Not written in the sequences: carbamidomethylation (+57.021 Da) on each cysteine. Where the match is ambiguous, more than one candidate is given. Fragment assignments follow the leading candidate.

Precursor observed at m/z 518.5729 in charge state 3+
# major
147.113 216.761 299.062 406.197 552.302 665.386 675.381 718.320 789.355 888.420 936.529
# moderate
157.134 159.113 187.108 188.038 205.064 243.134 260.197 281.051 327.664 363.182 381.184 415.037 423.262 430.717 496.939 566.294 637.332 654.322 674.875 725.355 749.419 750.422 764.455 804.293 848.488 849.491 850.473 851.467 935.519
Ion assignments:
147.113 y1
566.294 y5
637.332 y6
750.422 y7
804.293 b6
Proposed sequence: DHSYWDIASANFK
P(correct): 0.90
Modified residues: none | Cleavages seen: 4 of 12 | Protein: ARFGEF family member 3 (ARFGEF3, E1BPS4) | Organism: Bos taurus
Apparently also in the isolation window: GM[Oxidation]LREDAVLEYLK/3 at m/z 518.27, with b2 205.064, y2 260.197, y3 423.262, y4 552.302, y5 665.386, b6 718.320, y6 764.455, b7 789.355, b8 888.420

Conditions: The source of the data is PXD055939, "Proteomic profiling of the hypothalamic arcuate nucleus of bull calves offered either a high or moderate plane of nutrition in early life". The material is from Bos taurus. Conditions of this sample: material: hypothalamic arcuate nucleus. The digest was prepared with trypsin. Note that the data were acquired on Q Exactive HF with HCD fragmentation.